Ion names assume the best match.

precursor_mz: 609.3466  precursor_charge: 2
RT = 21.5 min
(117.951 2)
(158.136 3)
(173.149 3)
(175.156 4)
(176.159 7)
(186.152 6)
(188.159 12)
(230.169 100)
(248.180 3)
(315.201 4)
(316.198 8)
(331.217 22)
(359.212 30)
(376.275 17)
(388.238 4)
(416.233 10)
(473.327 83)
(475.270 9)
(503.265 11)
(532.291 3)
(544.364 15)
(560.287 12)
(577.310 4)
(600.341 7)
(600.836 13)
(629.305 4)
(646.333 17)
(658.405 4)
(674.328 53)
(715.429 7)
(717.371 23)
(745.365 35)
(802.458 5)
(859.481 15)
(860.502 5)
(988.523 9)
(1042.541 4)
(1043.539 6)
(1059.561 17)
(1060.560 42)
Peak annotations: y1+ at 376.275 | y2+ at 473.327 | y3+ at 544.364 | y4+ at 658.405 | y5+ at 715.429 | y6+ at 802.458 | y7+ at 859.481 | b1+ at 359.212 | b2+ at 416.233 | b3+ at 503.265 | b4+ at 560.287 | b5+ at 674.328 | b6+ at 745.365 | a1+ at 331.217 | a2+ at 388.238 | a3+ at 475.270 | a4+ at 532.291 | a5+ at 646.333 | a6+ at 717.371 | prec-H2O++ at 600.341 | prec-NH3++ at 600.836 | cleaved tag at 230.169
Matches:
- [TMT6plex]-EGSGNAPK[TMT6plex] | very likely
Mass error: -2.5 ppm
Bonds covered: 7 of 7
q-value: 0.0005
Measured neutral mass: 1216.679 Da
Order not shown by the fragments: none

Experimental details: Protein cleavage by trypsin. Fragment ions were generated by HCD.